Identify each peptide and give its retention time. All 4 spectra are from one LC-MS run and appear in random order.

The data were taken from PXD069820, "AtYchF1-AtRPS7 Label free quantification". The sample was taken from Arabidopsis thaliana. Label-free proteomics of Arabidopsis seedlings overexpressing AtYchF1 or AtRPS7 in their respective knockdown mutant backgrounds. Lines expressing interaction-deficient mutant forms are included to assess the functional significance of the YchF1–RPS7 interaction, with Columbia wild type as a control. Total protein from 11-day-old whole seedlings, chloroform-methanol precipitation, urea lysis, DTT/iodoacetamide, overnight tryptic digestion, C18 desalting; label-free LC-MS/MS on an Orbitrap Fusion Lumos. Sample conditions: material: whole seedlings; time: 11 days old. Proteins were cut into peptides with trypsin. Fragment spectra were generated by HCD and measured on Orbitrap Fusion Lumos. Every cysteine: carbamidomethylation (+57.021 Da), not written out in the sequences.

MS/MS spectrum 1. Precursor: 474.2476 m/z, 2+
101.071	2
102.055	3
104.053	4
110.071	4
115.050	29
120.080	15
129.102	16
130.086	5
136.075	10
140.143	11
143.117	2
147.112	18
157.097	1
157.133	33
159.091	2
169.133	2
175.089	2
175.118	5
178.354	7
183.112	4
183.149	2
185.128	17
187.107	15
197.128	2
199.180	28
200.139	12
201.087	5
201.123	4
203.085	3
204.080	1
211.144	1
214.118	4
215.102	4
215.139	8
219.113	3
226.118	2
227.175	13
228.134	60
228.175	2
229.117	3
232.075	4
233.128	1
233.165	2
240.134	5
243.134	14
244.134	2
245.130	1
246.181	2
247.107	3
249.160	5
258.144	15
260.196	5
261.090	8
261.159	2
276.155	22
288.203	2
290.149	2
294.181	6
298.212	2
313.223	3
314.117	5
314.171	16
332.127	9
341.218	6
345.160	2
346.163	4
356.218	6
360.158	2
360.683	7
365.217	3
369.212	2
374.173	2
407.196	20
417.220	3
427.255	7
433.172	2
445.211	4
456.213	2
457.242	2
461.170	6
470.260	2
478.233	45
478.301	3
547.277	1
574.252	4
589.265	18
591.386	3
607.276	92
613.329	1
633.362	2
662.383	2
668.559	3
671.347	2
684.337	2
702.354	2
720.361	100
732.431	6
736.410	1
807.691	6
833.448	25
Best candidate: (+43.01)-ALIEAMEK
ID confidence: 0.85
Lower-ranked matches: another sequence or form - 0.15
Peak assignments: 720.361 is y6, 607.276 is y5, 228.134 is b2, 478.233 is y4, 115.050 is b1, 199.180 is int. LI-CO, 833.448 is y7, 276.155 is y2, 407.196 is y3, 589.265 is y5-H2O, 147.112 is y1, 314.171 is int. IEA, 129.102 is y1-H2O, 258.144 is y2-H2O, 243.134 is int. IE, 227.175 is int. LI, 200.139 is a2, 332.127 is int. EAM, 215.139 is int. IE-CO, 261.090 is int. ME, 360.683 is y6++, 427.255 is int. LIEA, 461.170 is int. EAME, 356.218 is int. LIE, 341.218 is b3, 130.086 is y1-NH3, 201.087 is int. EA, 314.117 is int. EAM-H2O, 445.211 is int. IEAM, 104.053 is imm(M), 102.055 is imm(E), 203.085 is int. AM, 313.223 is a3, 470.260 is b4, 175.089 is int. AM-CO, 702.354 is y6-H2O
Elution time: 54.9 minutes

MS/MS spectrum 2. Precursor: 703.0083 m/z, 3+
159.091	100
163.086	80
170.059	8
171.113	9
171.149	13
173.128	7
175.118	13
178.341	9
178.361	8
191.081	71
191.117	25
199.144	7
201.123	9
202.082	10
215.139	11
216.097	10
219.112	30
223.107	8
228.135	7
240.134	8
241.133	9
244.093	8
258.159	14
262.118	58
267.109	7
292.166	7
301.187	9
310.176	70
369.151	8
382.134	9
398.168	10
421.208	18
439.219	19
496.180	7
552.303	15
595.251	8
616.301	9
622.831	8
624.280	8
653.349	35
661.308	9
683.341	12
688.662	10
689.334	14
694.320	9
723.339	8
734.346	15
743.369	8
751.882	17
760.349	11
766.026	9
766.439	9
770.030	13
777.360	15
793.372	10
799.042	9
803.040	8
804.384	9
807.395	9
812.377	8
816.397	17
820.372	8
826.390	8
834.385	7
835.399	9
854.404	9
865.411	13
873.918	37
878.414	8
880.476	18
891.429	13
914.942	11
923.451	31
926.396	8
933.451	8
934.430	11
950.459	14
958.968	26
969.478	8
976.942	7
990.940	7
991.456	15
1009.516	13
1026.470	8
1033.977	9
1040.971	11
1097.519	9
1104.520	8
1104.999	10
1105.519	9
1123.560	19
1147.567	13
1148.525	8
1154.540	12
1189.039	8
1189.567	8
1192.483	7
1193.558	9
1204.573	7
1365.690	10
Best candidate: (+43.01)-FAVDEHNKNENLTLEYK
ID confidence: 0.85
Lower-ranked matches: another sequence or form - 0.15
Peak assignments: 163.086 is a1, 191.081 is b1, 310.176 is y2, 262.118 is b2, 873.918 is y14++, 653.349 is y5, 923.451 is y15++, 958.968 is y16++, 1123.560 is y9, 439.219 is y3, 880.476 is y7, 421.208 is y3-H2O, 751.882 is y12++, 816.397 is y13++, 552.303 is y4, 950.459 is y16-NH3++, 1009.516 is y8, 865.411 is y14-NH3++, 215.139 is int. LT, 914.942 is y15-NH3++, 1365.690 is y11, 216.097 is int. NE-CO, 807.395 is y13-H2O++, 766.439 is y6, 171.113 is int. AV, 382.134 is int. DEH, 826.390 is b14-NH3++, 743.369 is y12-NH3++, 244.093 is int. NE, 292.166 is y2-H2O, 267.109 is int. EH, 496.180 is int. DEHN, 228.135 is int. NL
Elution time: 36.3 minutes

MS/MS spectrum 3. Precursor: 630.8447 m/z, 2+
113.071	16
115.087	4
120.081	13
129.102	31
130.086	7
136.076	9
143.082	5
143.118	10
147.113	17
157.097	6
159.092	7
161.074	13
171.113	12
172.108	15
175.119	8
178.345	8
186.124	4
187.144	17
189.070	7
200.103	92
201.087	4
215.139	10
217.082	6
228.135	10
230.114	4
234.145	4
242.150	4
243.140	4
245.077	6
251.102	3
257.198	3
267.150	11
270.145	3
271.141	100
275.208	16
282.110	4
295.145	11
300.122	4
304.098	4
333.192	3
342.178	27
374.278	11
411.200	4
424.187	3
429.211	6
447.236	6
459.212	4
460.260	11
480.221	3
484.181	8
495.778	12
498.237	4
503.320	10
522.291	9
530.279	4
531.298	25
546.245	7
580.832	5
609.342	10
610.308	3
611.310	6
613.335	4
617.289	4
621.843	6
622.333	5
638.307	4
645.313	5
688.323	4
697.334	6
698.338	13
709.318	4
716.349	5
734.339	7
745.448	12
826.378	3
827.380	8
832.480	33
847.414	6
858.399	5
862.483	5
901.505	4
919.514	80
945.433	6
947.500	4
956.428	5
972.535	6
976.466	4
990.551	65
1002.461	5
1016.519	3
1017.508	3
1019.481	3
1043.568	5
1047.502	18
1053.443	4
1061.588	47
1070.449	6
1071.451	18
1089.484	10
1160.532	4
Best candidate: (+43.01)-GVAASSLEEVKK
ID confidence: 0.85
Lower-ranked matches: another sequence or form - 0.15
Peak assignments: 271.141 is b3, 200.103 is b2, 919.514 is y8, 990.551 is y9, 1061.588 is y10, 832.480 is y7, 129.102 is y1-H2O, 342.178 is b4, 531.298 is y10++, 147.113 is y1, 275.208 is y2, 172.108 is a2, 745.448 is y6, 171.113 is int. VA, 495.778 is y9++, 460.260 is y8++, 374.278 is y3, 503.320 is y4, 143.118 is int. VA-CO, 522.291 is y10-H2O++, 130.086 is y1-NH3, 429.211 is b5, 972.535 is y9-H2O, 621.843 is precursor-H2O++, 580.832 is y11++, 622.333 is precursor-NH3++, 1043.568 is y10-H2O, 143.082 is int. AA, 498.237 is b6-H2O, 115.087 is int. AA-CO, 411.200 is b5-H2O, 459.212 is int. SLEE, 242.150 is int. VAA, 901.505 is y8-H2O, 230.114 is int. AAS, 257.198 is y2-H2O
Elution time: 25.8 minutes

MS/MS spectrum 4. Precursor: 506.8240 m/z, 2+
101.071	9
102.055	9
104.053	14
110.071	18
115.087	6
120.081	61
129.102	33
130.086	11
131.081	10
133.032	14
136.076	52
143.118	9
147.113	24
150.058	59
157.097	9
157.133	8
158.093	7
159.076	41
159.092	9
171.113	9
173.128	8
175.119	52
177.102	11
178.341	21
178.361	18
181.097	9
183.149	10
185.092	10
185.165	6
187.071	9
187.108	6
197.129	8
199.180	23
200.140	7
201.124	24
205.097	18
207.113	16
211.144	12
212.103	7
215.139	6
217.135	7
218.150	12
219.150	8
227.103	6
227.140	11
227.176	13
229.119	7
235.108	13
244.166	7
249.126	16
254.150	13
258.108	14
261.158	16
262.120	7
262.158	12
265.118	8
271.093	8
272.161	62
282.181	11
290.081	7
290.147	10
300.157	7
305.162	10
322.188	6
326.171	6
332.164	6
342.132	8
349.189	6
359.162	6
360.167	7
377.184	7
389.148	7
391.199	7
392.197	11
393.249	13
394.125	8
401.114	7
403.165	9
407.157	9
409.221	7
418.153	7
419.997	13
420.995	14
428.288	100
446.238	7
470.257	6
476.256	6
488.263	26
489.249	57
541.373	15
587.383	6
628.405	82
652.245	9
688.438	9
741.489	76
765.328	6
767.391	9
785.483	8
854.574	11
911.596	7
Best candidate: TGLLSIPLAK
ID confidence: 0.99
Peak assignments: 428.288 is y4, 628.405 is y6, 741.489 is y7, 272.161 is b3, 159.076 is b2, 129.102 is y1-H2O, 147.113 is y1, 201.124 is y2-NH3, 541.373 is y5, 254.150 is b3-H2O, 218.150 is y2, 130.086 is y1-NH3, 854.574 is y8, 282.181 is int. PLA, 131.081 is a2, 200.140 is y2-H2O, 911.596 is y9, 244.166 is a3
Elution time: 48.9 minutes